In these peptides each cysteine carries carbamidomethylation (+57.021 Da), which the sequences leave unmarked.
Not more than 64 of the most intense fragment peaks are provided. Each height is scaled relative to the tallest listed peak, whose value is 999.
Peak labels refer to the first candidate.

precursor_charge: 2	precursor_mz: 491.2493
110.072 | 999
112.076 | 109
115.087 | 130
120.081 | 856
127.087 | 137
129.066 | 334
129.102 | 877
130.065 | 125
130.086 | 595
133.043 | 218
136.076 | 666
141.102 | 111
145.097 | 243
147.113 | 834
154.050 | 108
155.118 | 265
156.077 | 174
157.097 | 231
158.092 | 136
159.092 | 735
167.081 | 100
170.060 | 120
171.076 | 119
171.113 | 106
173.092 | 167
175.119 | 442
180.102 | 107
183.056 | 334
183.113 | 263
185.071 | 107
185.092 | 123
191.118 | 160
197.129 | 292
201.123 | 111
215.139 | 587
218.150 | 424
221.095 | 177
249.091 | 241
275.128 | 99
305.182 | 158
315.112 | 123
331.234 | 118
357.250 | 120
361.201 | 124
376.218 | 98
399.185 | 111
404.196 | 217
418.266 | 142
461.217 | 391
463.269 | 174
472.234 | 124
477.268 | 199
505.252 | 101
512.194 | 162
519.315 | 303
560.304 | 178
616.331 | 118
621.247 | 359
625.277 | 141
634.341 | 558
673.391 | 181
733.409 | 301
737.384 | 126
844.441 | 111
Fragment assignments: 147.113 y(1) | 218.150 y(2) | 331.234 y(3) | 418.266 y(4) | 519.315 y(5) | 634.341 y(6) | 733.409 y(7) | 249.091 b(2) | 129.102 y(1)-H2O | 130.086 y(1)-NH3 | 201.123 y(2)-NH3 | 616.331 y(6)-H2O | 185.092 b(2)-CH4SO | 399.185 b(4)-CH4SO | 221.095 a(2)
Peptide call: M[+15.9949]TVDTSLAK
Confidence: high
Molecular formula: C40H72N10O16S | Monoisotopic mass: 980.4848 Da | Precursor mass error: -0.8 ppm | Matched intensity: 30% | Order not fixed by the main ion series: M1-T2

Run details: Organisms in this study: Spodoptera frugiperda and Trichoplusia ni. Sample details: strain: Sf21; material: cells; extract: tryptic peptides, high pH reversed-phase prefractionated; method: MaxQuant Andromeda peak list, HCD FTMS. Peptides were produced with trypsin as the protease. The peak lists were processed by MaxQuant, which moves fragments of known charge to their 1+ m/z.